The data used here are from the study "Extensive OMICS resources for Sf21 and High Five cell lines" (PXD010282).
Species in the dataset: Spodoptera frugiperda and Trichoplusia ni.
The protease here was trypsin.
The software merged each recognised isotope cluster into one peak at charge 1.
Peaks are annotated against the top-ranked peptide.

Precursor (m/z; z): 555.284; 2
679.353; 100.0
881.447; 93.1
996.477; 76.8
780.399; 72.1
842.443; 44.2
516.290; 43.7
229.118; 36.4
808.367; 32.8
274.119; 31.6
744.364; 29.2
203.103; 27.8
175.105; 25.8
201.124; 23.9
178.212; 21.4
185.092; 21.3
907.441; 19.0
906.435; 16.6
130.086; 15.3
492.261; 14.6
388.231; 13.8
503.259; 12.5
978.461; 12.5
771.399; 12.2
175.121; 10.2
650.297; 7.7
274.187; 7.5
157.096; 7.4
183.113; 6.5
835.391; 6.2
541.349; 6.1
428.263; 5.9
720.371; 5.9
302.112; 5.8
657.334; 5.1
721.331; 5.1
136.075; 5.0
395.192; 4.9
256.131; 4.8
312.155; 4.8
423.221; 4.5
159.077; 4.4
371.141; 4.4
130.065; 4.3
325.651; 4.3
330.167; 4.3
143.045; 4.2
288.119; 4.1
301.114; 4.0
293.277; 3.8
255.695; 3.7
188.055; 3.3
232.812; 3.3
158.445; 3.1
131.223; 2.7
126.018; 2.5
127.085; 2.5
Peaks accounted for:
175.121: y1 +R
274.187: y2 +V
388.231: y3 +N
516.290: y4 +Q
679.353: y5 +Y
780.399: y6 +T
881.447: y7 +T
996.477: y8 +D
229.118: b2 +LD
330.167: b3 +T
978.461: y8-H2O
312.155: b3-H2O
201.124: a2
185.092: internal TT-H2O
203.103: internal TT
136.075: immonium Y
Candidates, best first: {"LDTTYQNVR": "near certain"}
Intensity explained: 58% | Bond coverage: 8 of 8 | Order not fixed by the main ion series: none